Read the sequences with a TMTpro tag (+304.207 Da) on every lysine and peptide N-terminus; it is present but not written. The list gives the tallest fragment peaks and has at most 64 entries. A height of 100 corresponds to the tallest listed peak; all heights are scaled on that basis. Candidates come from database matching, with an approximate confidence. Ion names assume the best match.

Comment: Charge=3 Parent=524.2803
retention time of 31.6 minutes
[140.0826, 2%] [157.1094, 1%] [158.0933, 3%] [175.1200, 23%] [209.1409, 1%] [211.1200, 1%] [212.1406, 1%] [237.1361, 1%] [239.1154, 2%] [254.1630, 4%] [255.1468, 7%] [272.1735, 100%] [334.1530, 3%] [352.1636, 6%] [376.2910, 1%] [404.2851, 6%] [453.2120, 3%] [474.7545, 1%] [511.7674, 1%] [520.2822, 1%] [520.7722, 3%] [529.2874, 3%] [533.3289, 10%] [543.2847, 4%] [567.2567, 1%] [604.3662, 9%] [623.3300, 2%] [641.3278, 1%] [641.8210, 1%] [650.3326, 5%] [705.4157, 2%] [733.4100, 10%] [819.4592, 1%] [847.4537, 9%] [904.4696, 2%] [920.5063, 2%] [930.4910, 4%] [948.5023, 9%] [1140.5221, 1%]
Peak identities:
175.1200  y1
272.1735  y2
623.3300  y5
404.2851  b1
533.3289  b2
604.3662  b3
733.4100  b4
847.4537  b5
948.5023  b6
543.2847  b7(2+)
650.3326  b9(2+)
157.1094  y1-H2O
158.0933  y1-NH3
254.1630  y2-H2O
255.1468  y2-NH3
930.4910  b6-H2O
641.3278  b9-H2O(2+)
641.8210  b9-NH3(2+)
376.2910  a1
705.4157  a4
819.4592  a5
920.5063  a6
209.1409  internal-HV-CO
211.1200  internal-TH-CO
237.1361  internal-HV
239.1154  internal-TH
352.1636  internal-HVD
453.2120  internal-THVD
Leading candidate: VEAENTHVDPR
Assignment confidence: 0.99
Mods: only the fixed ones; Molecular formula: C60[13C]7H108N18[15N]2O23; Monoisotopic mass: 1569.8072 Da; Error: +7.6 ppm; Matched intensity: 92%; Cleavages seen: 9 of 10; Species: Mus musculus; Neutral mass: 1569.819 Da; Order not shown by the fragments: V8-D9

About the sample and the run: The sample material stems from Mus musculus. Recorded for this sample: run type: fraction series; material: hippocampus; fraction: 15. Enzyme used for proteolysis: trypsin. Spectra were acquired by HCD fragmentation; the instrument was Orbitrap Exploris 480.